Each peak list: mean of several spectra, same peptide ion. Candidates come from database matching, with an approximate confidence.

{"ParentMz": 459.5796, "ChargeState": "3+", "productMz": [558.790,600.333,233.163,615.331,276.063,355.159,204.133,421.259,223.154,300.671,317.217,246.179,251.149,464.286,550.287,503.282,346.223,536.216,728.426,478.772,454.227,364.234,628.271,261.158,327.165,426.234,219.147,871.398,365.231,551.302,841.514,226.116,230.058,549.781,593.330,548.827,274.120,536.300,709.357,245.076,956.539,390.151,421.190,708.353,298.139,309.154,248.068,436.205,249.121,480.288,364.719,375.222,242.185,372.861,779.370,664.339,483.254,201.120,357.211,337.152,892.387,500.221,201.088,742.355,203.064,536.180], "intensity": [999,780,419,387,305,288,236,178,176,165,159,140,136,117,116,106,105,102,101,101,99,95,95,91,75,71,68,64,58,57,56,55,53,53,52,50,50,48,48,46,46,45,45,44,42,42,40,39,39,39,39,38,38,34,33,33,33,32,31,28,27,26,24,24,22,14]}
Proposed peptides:
* FLC(+57.02)DLKPGAEVK (confidence 99%)
Formula: C62H101N15O18S | Calculated monoisotopic mass: 1375.7170 Da | Share of listed intensity explained: 66% | Bonds covered: 9 of 11 | Order taken from the database: G8-A9, V11-K12
Ions assigned:
- y2, 246.18
- y3, 375.22
- y5, 503.28
- y6, 600.33
- y6^2+, 300.67
- y7, 728.43
- y7^2+, 364.72
- y8, 841.51
- y8^2+, 421.26
- y9, 956.54
- y9^2+, 478.77
- y10^2+, 558.79
- y10^3+, 372.86
- y11^2+, 615.33
- b2, 261.16
- b3, 421.19
- b4, 536.22
- y3-18, 357.21
- y10-18^2+, 549.78
- a2, 233.16
- internal AE, 201.09
- internal PGA, 226.12
- internal LK, 242.19
- internal C(+57.02)D-28, 248.07
- internal LC(+57.02), 274.12
- internal C(+57.02)D, 276.06
- internal PGAE, 355.16
- internal PGAEV, 454.23

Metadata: The sample analysed here came from Zea mays. Fragmentation technique: CID.